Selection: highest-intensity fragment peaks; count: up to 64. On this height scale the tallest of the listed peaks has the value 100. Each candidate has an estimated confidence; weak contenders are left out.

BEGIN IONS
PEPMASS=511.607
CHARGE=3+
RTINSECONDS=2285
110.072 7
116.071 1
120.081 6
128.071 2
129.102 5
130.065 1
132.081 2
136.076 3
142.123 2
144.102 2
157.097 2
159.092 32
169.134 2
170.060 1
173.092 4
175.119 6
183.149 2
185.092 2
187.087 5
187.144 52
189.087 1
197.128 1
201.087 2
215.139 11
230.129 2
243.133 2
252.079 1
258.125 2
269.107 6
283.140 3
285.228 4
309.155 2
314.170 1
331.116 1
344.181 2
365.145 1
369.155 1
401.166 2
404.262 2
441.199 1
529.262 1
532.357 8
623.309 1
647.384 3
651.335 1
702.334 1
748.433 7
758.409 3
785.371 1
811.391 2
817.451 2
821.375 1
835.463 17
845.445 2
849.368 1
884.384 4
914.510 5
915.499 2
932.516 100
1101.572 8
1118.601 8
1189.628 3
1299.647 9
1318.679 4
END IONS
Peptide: TLEAWPSTDKTKR 99%
Calculated monoisotopic mass: 1531.7995 Da; Matched intensity: 77%; Backbone bonds with an ion: 10 of 12; From protein: Amelogenin, X isoform (AMELX, Q99217); Residues: 175-187; Organism: Homo sapiens
Peak assignments:
932.516 → y8
187.144 → a2
159.092 → immonium W
835.463 → y7
215.139 → b2
1118.601 → y9
1101.572 → y9-NH3
532.357 → y4
748.433 → y6
175.119 → y1
914.510 → y8-H2O
173.092 → internal EA-CO
1318.679 → y11
647.384 → y5
1189.628 → y10
157.097 → internal PS-CO
230.129 → internal AW-CO
243.133 → internal LE
201.087 → internal EA
401.166 → internal PSTD
344.181 → b3
258.125 → internal AW
817.451 → y7-H2O
404.262 → y3
185.092 → internal PS
651.335 → y11-NH3++
189.087 → internal ST
529.262 → internal PSTDK
197.128 → b2-H2O
314.170 → internal LEA

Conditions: The biological source of the sample is Homo sapiens. The study tests whether LC-MS/MS peptidomics of tooth enamel can estimate the sex of human remains by detecting X- and Y-chromosome amelogenin peptides. Teeth from 23 individuals of different archaeological age, preservation state and tooth generation (deciduous and permanent) were acid-etched and analysed. Two teeth were etched three times in succession; the others were etched once. Sample details: material: tooth enamel (archaeological remains). Was there a digestion step? No, the peptides were measured without protease treatment. These spectra were measured on Q Exactive.